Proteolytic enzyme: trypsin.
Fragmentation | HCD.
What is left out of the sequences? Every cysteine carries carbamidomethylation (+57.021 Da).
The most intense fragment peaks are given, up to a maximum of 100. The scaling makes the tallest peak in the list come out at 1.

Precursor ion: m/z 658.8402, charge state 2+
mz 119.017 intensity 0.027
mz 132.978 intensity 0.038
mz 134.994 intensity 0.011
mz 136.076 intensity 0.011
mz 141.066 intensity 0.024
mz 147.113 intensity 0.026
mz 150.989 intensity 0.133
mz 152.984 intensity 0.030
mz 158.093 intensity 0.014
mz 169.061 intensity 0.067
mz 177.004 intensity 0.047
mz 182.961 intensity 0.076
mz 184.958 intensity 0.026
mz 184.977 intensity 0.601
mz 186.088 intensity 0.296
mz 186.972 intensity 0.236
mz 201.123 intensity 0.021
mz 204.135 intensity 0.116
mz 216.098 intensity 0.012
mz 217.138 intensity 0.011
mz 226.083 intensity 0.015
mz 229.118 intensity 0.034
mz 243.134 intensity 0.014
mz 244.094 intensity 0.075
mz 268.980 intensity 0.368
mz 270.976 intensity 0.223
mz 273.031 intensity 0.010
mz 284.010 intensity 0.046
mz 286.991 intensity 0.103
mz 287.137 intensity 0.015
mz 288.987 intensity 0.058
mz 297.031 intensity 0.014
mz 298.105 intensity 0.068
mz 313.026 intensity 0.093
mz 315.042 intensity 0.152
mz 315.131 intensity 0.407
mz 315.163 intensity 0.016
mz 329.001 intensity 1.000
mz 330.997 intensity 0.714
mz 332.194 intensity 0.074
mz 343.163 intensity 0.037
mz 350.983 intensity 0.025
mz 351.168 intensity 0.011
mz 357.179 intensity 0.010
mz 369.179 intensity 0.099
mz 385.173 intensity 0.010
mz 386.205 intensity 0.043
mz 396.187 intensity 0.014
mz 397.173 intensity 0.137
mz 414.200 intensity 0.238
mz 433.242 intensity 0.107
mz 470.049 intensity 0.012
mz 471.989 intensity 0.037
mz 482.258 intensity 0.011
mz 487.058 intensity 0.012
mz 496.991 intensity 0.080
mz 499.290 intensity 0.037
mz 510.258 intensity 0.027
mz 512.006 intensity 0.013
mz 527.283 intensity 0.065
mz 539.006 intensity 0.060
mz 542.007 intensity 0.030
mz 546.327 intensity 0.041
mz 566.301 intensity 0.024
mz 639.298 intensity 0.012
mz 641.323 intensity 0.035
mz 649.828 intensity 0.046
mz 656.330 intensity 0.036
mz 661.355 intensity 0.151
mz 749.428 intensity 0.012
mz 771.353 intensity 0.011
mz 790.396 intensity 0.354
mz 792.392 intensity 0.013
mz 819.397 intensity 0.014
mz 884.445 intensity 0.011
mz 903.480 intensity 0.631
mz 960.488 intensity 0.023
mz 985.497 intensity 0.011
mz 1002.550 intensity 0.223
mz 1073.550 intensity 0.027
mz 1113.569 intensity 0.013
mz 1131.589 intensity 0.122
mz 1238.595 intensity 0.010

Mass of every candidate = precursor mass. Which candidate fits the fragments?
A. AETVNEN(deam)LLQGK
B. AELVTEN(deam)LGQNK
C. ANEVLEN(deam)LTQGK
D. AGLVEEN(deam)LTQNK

C, sequence ANEVLEN(deam)LTQGK. b and y ions matched to peaks: 4 for A, 1 for B, 18 for C and 1 for D.

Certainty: 0.99
Identified fragments:
147.11 y1
158.09 a2
169.06 b2-NH3
186.09 b2
201.12 int(EV-CO)
204.14 y2
216.10 int(NE-CO)
226.08 int(NE-H2O)
229.12 int(EV)
243.13 int(LE)
244.09 int(NE)
287.14 a3
298.11 b3-NH3
315.13 b3
332.19 y3
343.16 int(NEV)
386.21 a4
396.19 b4-H2O
397.17 b4-NH3
414.20 b4
433.24 y4
499.29 a5
510.26 b5-NH3
527.28 b5
546.33 y5
566.30 y10++
639.30 b6-NH3
656.33 b6
661.36 y6
771.35 b7
790.40 y7
884.45 b8
903.48 y8
1002.55 y9
1131.59 y10